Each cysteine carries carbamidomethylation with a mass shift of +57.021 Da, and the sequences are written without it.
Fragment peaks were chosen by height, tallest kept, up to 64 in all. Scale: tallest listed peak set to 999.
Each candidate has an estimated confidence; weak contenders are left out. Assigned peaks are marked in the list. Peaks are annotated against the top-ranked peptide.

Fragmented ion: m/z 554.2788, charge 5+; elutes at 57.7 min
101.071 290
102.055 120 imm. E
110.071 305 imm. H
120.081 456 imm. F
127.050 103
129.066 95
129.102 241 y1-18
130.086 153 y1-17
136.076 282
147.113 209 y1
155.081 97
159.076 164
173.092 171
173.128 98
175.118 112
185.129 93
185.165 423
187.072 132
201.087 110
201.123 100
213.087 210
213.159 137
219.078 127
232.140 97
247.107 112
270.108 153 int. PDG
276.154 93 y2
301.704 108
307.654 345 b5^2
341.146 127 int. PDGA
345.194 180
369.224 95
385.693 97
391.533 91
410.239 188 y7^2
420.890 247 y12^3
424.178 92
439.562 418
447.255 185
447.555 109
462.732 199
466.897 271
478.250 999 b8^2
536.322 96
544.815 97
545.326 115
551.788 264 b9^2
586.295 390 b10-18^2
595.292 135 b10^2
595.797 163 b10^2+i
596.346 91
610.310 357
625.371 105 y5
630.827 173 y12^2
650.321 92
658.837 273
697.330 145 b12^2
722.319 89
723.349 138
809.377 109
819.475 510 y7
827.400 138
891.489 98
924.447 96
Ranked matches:
#1 RRGEDIIDFSM(ox)GNPDGATPPHIVEK (prob. 0.90)
Modified residues: oxidation on M11; Theoretical neutral mass: 2766.3395 Da; Error: +6.5 ppm; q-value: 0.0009; Precursor neutral mass: 2766.358 Da; Residues whose order the peaks leave open: R1-D5, I6-D8, M11-G12, P14-T18, H21-V23

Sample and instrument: The peptides result from digestion with trypsin. Run on Q Exactive HF, fragmented with HCD.